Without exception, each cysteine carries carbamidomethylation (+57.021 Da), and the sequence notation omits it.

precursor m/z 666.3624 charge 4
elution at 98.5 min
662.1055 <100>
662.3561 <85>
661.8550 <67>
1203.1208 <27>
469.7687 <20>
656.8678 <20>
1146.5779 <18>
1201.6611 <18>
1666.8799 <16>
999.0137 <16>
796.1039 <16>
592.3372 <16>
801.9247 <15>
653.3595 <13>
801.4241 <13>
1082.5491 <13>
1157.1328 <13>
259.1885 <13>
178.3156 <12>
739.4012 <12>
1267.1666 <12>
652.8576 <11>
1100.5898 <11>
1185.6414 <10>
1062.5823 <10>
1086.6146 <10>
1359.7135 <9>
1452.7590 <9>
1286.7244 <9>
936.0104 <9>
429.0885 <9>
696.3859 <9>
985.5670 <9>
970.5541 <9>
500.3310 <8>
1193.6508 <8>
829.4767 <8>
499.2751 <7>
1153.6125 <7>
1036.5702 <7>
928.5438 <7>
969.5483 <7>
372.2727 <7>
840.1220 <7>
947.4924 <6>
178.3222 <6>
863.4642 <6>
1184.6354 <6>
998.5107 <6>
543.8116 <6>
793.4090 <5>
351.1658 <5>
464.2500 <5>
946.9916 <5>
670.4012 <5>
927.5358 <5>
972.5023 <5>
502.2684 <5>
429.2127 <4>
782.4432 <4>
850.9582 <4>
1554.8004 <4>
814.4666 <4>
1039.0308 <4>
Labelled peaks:
z2	259.1885
c3	351.1658
z3	372.2727
b4-H2O	429.2127
c4	464.2500
z9^2	499.2751
z4	500.3310
y11^2	592.3372
z12^2	652.8576
z12^2+i	653.3595
parent-H2O^4	661.8550
parent-NH3^4	662.1055
parent-NH3^4+i	662.3561
y13^2	696.3859
y21^3	739.4012
c7	793.4090
y23^3	796.1039
z15^2	801.4241
z15^2+i	801.9247
z16^2	850.9582
z18^2	936.0104
c18^2	946.9916
c18^2+i	947.4924
c20^2	1039.0308
c10	1062.5823
c21^2	1082.5491
z21^2	1100.5898
c22^2	1146.5779
z22^2	1157.1328
y23-H2O^2	1184.6354
z23^2	1185.6414
y23^2	1193.6508
c23^2	1203.1208
c13	1359.7135
c16	1666.8799
Sequence: EFGLEVTAVVEPAHGIEPSPSQLKK [0.90]
Elemental formula: C120H192N30O38
Theoretical neutral mass: 2661.4014 Da
Error: +7.2 ppm
Matched intensity: 70%
Precursor neutral mass: 2661.420 Da
Probable second peptide in the scan: MLTGVNVLADAVK [z=2] - b5 502.2684, y8 829.4767, y9 928.5438, y10 985.5670, y11 1086.6146

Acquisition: Sample details: organism: Homo sapiens; method: Orbitrap Fusion Lumos, trypsin digest, EThcD. The protease used was trypsin. These are EThcD spectra.